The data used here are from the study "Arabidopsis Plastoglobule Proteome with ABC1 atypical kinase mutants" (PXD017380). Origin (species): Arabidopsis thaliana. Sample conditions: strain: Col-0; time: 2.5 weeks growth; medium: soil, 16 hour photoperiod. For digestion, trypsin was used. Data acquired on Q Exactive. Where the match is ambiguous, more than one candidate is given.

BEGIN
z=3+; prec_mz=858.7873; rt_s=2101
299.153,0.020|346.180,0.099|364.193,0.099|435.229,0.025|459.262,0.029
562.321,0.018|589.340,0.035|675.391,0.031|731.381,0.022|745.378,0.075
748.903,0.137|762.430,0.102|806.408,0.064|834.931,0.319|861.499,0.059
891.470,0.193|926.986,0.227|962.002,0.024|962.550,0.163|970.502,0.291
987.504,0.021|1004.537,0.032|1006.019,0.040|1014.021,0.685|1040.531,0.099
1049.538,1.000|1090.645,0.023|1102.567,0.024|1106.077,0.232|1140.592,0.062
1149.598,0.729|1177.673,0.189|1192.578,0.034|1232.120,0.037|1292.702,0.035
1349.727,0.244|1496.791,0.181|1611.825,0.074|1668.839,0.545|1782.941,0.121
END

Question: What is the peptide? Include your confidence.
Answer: LYSIASSAIGDFGDSKTVSLC[Carbamidomethyl]VKR (99%)

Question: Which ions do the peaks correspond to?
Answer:
mz,ion
346.180,b3-H2O
364.193,b3
435.229,int. YSIA
459.262,b4-H2O
562.321,y4
589.340,y10(2+)
675.391,y5
748.903,y13(2+)
762.430,y6
806.408,y14(2+)
834.931,y15(2+)
861.499,y7
891.470,y16(2+)
926.986,y17(2+)
962.002,y18-NH3(2+)
962.550,y8
970.502,y18(2+)
1014.021,y19(2+)
1040.531,y20-H2O(2+)
1049.538,y20(2+)
1090.645,y9
1106.077,y21(2+)
1140.592,y22-H2O(2+)
1149.598,y22(2+)
1177.673,y10
1292.702,y11
1349.727,y12
1496.791,y13
1611.825,y14
1668.839,y15

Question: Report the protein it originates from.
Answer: Ferredoxin--NADP reductase, leaf isozyme 1, chloroplastic (LFNR1, Q9FKW6), residues 140 to 163; the same sequence is also encoded elsewhere (other genes: 4).

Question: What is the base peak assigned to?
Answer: At m/z 1049.538: y20(2+), corresponding to the last 20 residues (ASSAIGDFGDSKTVSLCVKR), charge 2+.

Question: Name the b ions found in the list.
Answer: b3.